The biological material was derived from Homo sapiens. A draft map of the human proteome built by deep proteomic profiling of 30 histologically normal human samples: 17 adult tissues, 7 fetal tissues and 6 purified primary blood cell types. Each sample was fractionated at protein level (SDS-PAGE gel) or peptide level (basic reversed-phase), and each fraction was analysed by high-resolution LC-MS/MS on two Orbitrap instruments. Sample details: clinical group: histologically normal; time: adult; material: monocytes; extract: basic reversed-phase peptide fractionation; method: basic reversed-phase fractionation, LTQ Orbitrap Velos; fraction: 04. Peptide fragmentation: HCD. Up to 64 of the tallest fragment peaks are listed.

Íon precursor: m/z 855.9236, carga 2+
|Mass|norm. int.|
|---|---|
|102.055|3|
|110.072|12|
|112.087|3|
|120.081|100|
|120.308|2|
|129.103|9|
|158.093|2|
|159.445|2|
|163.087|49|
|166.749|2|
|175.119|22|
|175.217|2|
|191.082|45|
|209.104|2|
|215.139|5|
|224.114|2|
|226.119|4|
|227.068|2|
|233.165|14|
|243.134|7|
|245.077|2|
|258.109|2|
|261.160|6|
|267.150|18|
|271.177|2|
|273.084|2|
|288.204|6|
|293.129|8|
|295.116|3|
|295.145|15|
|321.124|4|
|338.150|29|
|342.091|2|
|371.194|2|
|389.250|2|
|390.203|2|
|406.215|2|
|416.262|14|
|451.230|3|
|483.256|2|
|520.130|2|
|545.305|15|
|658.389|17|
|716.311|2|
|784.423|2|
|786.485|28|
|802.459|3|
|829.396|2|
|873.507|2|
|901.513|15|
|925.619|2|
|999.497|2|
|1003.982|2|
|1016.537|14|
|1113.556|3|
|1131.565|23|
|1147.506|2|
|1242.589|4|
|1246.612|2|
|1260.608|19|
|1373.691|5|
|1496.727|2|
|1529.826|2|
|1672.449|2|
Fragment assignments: y1 +R at 175.119, y2 +I at 288.204, y3 +Q at 416.262, y4 +E at 545.305, y5 +L at 658.389, y6 +K at 786.485, y7 +D at 901.513, y8 +D at 1016.537, y9 +D at 1131.565, y10 +E at 1260.608, y11 +L at 1373.691, b1 +[Carbamyl]-F at 191.082, b2 +F at 338.150, b3 +L at 451.230, y1-17 at 158.093, y2-17 at 271.177, y9-18 at 1113.556, y10-18 at 1242.589, a1 at 163.087, LE-28 internal at 215.139, ED-18 internal at 227.068, FL-28 internal at 233.165, LE internal at 243.134, ED internal at 245.077, EQ internal at 258.109, FL internal at 261.160, LEQ internal at 371.194, FLE internal at 390.203, immonium E at 102.055, immonium R-17 at 112.087, immonium F at 120.081
Putative peptide: [Carbamyl]-FFLEDDDKLEQIR
Match confidence: secure
Close rivals: n/a
PTMs: carbamylation on the N-terminus; Calculated monoisotopic mass: 1709.8261 Da; Intensity explained: 79%; Bonds covered: 12 of 12; Protein's organism: Homo sapiens; Precursor neutral mass: 1709.833 Da; Stretches of unproven order: none